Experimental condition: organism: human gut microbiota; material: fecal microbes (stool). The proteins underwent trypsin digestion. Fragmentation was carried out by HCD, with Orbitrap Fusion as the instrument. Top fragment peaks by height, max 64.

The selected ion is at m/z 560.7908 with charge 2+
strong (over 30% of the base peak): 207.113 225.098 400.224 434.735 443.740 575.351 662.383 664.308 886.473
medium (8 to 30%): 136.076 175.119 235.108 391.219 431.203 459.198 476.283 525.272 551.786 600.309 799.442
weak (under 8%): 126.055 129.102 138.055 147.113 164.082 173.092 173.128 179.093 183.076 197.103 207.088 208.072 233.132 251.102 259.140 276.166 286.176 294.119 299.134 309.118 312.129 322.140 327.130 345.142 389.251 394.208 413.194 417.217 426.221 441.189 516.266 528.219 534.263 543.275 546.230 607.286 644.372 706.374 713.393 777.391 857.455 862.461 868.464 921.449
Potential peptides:
1. AYSHSVSLTR 0.99
Modified residues: none; Formula: C48H77N15O16; Monoisotopic mass: 1119.5673 Da; Mass error: -0.2 ppm; Bond coverage: 9 of 9; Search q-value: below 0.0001; Observed mass: 1119.567 Da
Peaks accounted for:
662.383 y6
400.224 y7^2+
443.740 y8^2+
207.113 a2
886.473 y8
434.735 y8-18^2+
575.351 y5
225.098 internal SH
799.442 y7
136.076 imm. Y
476.283 y4
551.786 precursor-18^2+
235.108 b2
391.219 y7-18^2+
525.272 y9^2+
175.119 y1
431.203 a4
459.198 b4
197.103 internal SH-28
546.230 b5
868.464 y8-18
644.372 y6-18
322.140 b3
516.266 y9-18^2+
389.251 y3
441.189 b4-18
528.219 b5-18
312.129 internal SHS
259.140 y2-17
294.119 internal SHS-18
207.088 internal SH-18
251.102 internal YS
276.166 y2